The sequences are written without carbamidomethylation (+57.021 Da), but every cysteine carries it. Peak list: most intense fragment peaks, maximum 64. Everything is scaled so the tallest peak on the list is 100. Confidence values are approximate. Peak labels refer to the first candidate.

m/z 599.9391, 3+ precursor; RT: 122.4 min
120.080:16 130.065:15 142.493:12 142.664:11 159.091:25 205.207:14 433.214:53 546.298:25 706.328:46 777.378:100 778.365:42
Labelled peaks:
777.378  y7
433.214  y4
706.328  y6
546.298  y5
159.091  W immonium
120.080  F immonium
Proposed peptides:
- WAFSDEWVACLGSNR - fairly confident
Molecular formula: C80H112N22O24S | Monoisotopic mass: 1796.7941 Da | Backbone bonds with an ion: 4 of 14 | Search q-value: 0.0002 | Source protein: Gem-associated protein 4 (GEMIN4, P57678) | Organism: Homo sapiens | Neutral mass: 1796.795 Da

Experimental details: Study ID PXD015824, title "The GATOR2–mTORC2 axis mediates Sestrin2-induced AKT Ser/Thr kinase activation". The sample material stems from Homo sapiens. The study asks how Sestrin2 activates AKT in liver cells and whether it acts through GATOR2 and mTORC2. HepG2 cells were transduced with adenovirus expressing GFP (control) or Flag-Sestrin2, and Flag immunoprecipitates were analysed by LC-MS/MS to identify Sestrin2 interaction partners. Sample details: strain: HepG2; material: cell lysate; extract: anti-Flag pull-down; time: 24 h after adenovirus. The peptides come from proteins digested with trypsin. Peptides were fragmented with HCD and the spectra were recorded on Orbitrap Fusion.